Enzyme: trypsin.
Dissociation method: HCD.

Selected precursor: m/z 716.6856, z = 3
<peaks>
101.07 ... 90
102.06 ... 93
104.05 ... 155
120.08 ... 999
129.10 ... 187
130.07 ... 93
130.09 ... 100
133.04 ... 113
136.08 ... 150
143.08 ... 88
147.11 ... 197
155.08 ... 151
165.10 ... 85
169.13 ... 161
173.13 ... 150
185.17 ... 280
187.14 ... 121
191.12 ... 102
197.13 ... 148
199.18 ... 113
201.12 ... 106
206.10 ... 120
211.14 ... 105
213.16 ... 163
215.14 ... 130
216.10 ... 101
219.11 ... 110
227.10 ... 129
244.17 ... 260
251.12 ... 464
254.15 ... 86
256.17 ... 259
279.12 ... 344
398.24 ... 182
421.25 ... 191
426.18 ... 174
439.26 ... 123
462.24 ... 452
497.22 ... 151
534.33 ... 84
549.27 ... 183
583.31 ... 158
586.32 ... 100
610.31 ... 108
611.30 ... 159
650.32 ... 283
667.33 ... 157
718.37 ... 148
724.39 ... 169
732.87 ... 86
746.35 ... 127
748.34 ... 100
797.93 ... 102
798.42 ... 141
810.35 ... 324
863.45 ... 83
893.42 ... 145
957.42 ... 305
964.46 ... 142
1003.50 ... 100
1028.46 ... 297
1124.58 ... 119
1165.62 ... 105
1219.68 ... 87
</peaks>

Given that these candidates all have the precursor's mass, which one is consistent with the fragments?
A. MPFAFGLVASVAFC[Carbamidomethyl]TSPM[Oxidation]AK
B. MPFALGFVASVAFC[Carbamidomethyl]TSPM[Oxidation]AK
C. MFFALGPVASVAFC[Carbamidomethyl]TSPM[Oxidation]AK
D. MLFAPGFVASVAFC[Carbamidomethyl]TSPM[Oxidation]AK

C, namely MFFALGPVASVAFC[Carbamidomethyl]TSPM[Oxidation]AK. Matched b and y ions per candidate: 8 for A, 8 for B, 13 for C and 8 for D.

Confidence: confident, 99%
Assignments: 120.08 = F immonium, 251.12 = a2, 462.24 = y4, 279.12 = b2, 810.35 = y7, 957.42 = y8, 1028.46 = y9, 650.32 = y6, 147.11 = y1, 129.10 = y1-H2O, 549.27 = y5, 398.24 = y4-CH4SO, 426.18 = b3, 169.13 = int(PV-CO), 667.33 = b6, 104.05 = M immonium, 155.08 = int(GP), 497.22 = b4, 197.13 = int(PV), 893.42 = y8-CH4SO, 964.46 = y9-CH4SO, 746.35 = y7-CH4SO, 133.04 = C(cam) immonium, 219.11 = int(FA), 610.31 = b5, 201.12 = y2-NH3, 191.12 = int(FA-CO), 1003.50 = b10-H2O, 130.09 = y1-NH3, 586.32 = y6-CH4SO, 254.15 = int(GPV), 863.45 = b8